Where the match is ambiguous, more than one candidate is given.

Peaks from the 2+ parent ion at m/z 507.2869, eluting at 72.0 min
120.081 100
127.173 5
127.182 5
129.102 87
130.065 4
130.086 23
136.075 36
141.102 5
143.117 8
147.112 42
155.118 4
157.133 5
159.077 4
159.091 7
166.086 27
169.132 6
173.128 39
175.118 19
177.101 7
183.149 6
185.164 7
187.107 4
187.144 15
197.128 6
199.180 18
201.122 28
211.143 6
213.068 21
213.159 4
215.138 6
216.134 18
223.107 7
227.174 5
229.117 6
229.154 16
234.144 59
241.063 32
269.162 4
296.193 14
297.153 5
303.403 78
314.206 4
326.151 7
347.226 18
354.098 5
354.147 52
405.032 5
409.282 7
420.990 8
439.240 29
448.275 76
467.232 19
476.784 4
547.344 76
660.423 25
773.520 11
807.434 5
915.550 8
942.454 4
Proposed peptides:
- C[Pyro-carbamidomethyl]PLLVTISK (more likely than not, 75%)
Precursor neutral mass: 1012.559 Da
Fragment assignments: y1 147.112, y2 234.144, y3 347.226, y4 448.275, y5 547.344, y6 660.423, y7 773.520, b2 241.063, b3 354.147, b4 467.232, y1-H2O 129.102, y1-NH3 130.086, y2-H2O 216.134, a2 213.068, a3 326.151, int(VT-CO) 173.128, int(PL-CO) 183.149, int(LV-CO) 185.164, int(TI-CO) 187.144, int(TI-H2O) 197.128, int(LL-CO) 199.180, int(VT) 201.122, int(PL) 211.143, int(LV) 213.159, int(TI) 215.138, int(LL) 227.174, int(LVT-H2O) 296.193, int(LVT) 314.206

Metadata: Digestion: trypsin. Peptides were fragmented with HCD.